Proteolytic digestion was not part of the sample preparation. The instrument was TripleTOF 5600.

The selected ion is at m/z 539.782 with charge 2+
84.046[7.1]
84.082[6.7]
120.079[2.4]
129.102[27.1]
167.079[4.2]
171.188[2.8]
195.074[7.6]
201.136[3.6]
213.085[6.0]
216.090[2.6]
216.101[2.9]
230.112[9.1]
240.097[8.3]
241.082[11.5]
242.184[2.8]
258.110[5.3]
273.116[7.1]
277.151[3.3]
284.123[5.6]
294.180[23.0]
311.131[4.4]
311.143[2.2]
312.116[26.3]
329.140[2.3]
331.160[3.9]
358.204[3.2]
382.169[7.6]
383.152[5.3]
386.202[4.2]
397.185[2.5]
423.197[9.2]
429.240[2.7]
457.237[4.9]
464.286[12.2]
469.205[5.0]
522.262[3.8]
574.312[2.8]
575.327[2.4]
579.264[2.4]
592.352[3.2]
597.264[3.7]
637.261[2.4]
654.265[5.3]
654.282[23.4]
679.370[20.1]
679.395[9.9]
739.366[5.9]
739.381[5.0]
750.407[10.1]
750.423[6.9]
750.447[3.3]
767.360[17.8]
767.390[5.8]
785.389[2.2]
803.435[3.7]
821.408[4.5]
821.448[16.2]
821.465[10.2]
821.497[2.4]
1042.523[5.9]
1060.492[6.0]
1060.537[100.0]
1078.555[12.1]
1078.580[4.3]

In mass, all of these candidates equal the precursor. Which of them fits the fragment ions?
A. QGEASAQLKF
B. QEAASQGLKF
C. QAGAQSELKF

The answer is B, QEAASQGLKF. Matched b and y ions stand at 3 for A, 10 for B and 3 for C.

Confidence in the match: 0.99
Assignments: immonium E-H2O at 84.05, immonium K-NH3 at 84.08, immonium F at 120.08, int. SQ at 216.10, a2 at 230.11, b2-H2O at 240.10, b2-NH3 at 241.08, int. LK at 242.18, b2 at 258.11, int. SQG at 273.12, y2-NH3 at 277.15, y2 at 294.18, b3-H2O at 311.13, b3-NH3 at 312.12, b3 at 329.14, b4-H2O at 382.17, b4-NH3 at 383.15, int. SQGL at 386.20, b9²⁺ at 457.24, y4 at 464.29, b5-H2O at 469.21, y5-NH3 at 575.33, y5 at 592.35, b6-H2O at 597.26, b7-H2O at 654.28, y6 at 679.37, y7 at 750.41, b8-H2O at 767.36, b8 at 785.39, y8-H2O at 803.44, y8 at 821.45, p at 1078.56